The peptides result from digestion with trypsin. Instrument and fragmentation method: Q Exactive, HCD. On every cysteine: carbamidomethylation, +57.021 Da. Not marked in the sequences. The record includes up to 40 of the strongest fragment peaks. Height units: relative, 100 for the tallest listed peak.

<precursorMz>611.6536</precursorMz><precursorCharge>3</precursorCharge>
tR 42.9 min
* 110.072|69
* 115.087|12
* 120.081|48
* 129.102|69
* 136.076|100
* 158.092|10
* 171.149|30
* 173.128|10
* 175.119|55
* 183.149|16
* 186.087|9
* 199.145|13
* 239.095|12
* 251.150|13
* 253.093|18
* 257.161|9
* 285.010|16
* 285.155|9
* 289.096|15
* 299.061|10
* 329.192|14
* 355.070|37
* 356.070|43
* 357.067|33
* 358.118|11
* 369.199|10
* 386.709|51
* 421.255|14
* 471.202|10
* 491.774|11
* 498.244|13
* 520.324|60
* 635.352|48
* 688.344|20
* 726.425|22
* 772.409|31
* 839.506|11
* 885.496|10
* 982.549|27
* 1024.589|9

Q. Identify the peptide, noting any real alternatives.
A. KACQSIYPLHDVFVR
Confidence: 0.99

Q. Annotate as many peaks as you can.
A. 175.12 is y1, 421.26 is y3, 520.32 is y4, 635.35 is y5, 772.41 is y6, 386.71 is y6++, 885.50 is y7, 982.55 is y8, 491.77 is y8++, 688.34 is b6, 158.09 is y1-NH3, 257.16 is y2-NH3, 471.20 is b4-NH3, 251.15 is internal LH, 253.09 is internal HD, 289.10 is internal CQ, 110.07 is immonium H, 120.08 is immonium F, 136.08 is immonium Y

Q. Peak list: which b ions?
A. b6.

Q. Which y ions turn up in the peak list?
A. y1, y3, y4, y5, y6, y7 and y8.